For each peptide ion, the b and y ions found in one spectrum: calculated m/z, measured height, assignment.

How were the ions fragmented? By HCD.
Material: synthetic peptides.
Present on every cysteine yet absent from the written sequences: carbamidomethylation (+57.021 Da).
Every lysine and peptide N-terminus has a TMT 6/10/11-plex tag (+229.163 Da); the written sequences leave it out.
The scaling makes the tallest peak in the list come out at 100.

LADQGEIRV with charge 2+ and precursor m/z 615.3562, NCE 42
<pre>
118.086|3 y1
274.187|10 y2
343.254|45 b1
387.271|62 y3
414.291|26 b2
516.314|5 y4
529.318|100 b3
556.817|8 b8++
573.336|6 y5
657.377|20 b4
701.394|66 y6
714.398|36 b5
843.441|59 b6
887.458|14 y8
956.525|9 b7
</pre>

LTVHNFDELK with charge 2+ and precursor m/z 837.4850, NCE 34
<pre>
343.254|66 b1
376.276|77 y1
444.302|82 b2
489.360|53 y2
543.370|100 b3
566.303|19 y7++
618.402|91 y3
666.361|13 y9++
680.429|52 b4
733.429|21 y4
794.472|36 b5
880.498|41 y5
994.541|51 y6
1056.568|48 b7
1131.600|87 y7
1185.610|35 b8
1230.668|17 y8
1331.716|49 y9
</pre>

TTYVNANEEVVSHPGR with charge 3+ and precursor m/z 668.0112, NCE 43
<pre>
175.119|23 y1
232.140|5 y2
233.630|5 y4++
277.146|3 y5++
326.680|2 y6++
329.193|74 y3
331.218|15 b1
432.266|47 b2
466.252|17 y4
553.284|40 y5
562.278|4 y10++
595.329|100 b3
652.353|34 y6
694.397|50 b4
751.421|20 y7
808.440|36 b5
879.477|13 b6
880.464|15 y8
993.520|5 b7
1009.506|4 y9
1122.563|3 b8
1123.549|4 y10
1194.586|1 y11
1251.605|2 b9
</pre>

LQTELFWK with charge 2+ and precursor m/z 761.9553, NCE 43
<pre>
343.254|100 b1
376.276|92 y1
471.313|67 b2
562.355|64 y2
572.361|28 b3
701.403|93 b4
709.423|38 y3
814.487|47 b5
822.508|16 y4
951.550|6 y5
961.556|23 b6
1052.598|7 y6
1147.635|2 b7
1180.656|3 y7
</pre>

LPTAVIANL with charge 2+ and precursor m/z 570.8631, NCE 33
<pre>
132.102|2 y1
246.145|14 y2
317.182|4 y3
343.254|15 b1
541.355|2 b3
612.392|45 b4
711.460|100 b5
824.544|23 b6
895.581|15 b7
1009.624|1 b8
</pre>

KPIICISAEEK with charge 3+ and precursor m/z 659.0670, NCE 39
<pre>
294.218|43 b1++
342.744|20 b2++
376.276|69 y1
399.286|100 b3++
453.261|1 y6++
455.828|67 b4++
505.318|49 y2
535.843|99 b5++
587.428|55 b1
592.385|16 b6++
634.361|34 y3
635.901|19 b7++
671.420|4 b8++
684.481|2 b2
705.398|33 y4
735.941|4 b9++
792.430|62 y5
797.565|12 b3
800.463|1 b10++
905.514|15 y6
1065.545|13 y7
1070.680|5 b5
1178.629|4 y8
1183.764|1 b6
1388.766|4 y10
</pre>

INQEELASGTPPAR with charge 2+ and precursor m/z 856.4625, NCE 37
<pre>
175.119|58 y1
246.156|5 y2
343.209|11 y3
343.254|80 b1
440.262|100 y4
457.297|43 b2
541.309|10 y5
585.356|29 b3
598.331|18 y6
685.363|27 y7
714.398|42 b4
756.400|30 y8
843.441|81 b5
869.484|46 y9
956.525|46 b6
998.527|38 y10
1027.562|38 b7
1114.594|16 b8
1127.569|28 y11
1171.616|28 b9
1255.628|28 y12
1272.663|37 b10
1369.671|84 y13
</pre>

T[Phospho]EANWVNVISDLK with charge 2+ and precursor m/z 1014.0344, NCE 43
<pre>
376.276|69 y1
411.184|14 b1
489.360|100 y2
540.227|9 b2
604.387|16 y3
611.264|9 b3
691.419|34 y4
725.307|10 b4
804.503|21 y5
903.571|7 y6
1010.455|2 b6
1017.614|14 y7
1116.683|6 y8
</pre>

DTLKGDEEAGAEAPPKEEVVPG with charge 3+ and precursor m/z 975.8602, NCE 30
<pre>
173.092|84 y2
272.160|10 y3
345.197|26 b1
446.245|8 b2
458.797|11 b4++
487.308|3 b5++
544.821|95 b6++
559.329|6 b3
590.842|13 y9++
609.343|19 b7++
673.864|50 b8++
709.382|31 b9++
737.893|45 b10++
773.412|47 b11++
837.933|100 b12++
873.452|89 b13++
916.587|3 b4
921.978|5 b14++
1083.625|8 y8
1088.635|8 b6
1180.677|37 y9
1213.655|5 b17++
1251.715|6 y10
1278.176|6 b18++
1327.710|3 b19++
1346.720|5 b8
1377.244|3 b20++
1417.757|5 b9
1674.859|6 b12
1745.896|6 b13
</pre>

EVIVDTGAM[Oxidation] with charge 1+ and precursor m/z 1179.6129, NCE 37
<pre>
166.053|3 y1
237.090|2 y2
359.213|73 b1
458.281|100 b2
571.365|74 b3
670.434|24 b4
785.461|50 b5
886.508|6 b6
943.530|9 b7
1014.567|3 b8
</pre>